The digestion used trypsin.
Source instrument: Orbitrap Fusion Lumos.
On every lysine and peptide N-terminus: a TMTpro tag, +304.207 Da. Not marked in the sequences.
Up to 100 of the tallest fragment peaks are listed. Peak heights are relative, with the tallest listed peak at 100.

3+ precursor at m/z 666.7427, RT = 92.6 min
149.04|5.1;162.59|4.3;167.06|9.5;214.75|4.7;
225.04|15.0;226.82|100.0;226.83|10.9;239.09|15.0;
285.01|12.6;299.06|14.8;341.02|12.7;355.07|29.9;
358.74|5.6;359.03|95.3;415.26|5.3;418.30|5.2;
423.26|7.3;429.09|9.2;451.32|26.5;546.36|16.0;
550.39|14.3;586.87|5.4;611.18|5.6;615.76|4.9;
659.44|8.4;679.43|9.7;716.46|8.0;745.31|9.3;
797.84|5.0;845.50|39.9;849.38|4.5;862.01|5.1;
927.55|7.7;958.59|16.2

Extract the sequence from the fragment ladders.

In neutral form, the 3+ precursor at m/z 666.7427 has a mass of 1997.206 Da.

y series, C-terminal end first, starting from the mass of water plus a proton (19.018):
y1 451.32: +432.30 = K(+304.21)
y2 550.39: +99.07 = V
y3 679.43: +129.04 = E
y5 927.55: +248.12 = a gap that could be F + T
Taking the last y ion from MH+ leaves 1070.66 = an unresolved gap

The b series is read from the N-terminus and starts from a proton (1.007):
b1 418.30: +417.29 = L/I with the terminal +304.21
b? 546.36: +128.06 = a gap that could be Q, or A + G
b? 659.44: +113.08 = L/I
b? 716.46: +57.02 = G
b? 845.50: +129.04 = E
b? 958.59: +113.09 = L/I

Across the two ladders, b 958.59 to the complement of y 927.55: 113.08 = L/I

So far the sequence reads L<gap 128.06>LGELL<gap 248.12>EVK, with masses in place of the unread parts. Any L could be I.

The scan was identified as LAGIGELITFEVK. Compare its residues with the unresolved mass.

AG weighs 128.059, for the gap of 128.06.
TF weighs 248.116, for the gap of 248.12.
Peptide mass: 1997.206 Da (calculated).

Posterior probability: 99%
Ion assignments: 418.30 b1+, 451.32 y1+, 546.36 b3+, 550.39 y2+, 659.44 b4+, 679.43 y3+, 716.46 b5+, 845.50 b6+, 927.55 y5+, 958.59 b7+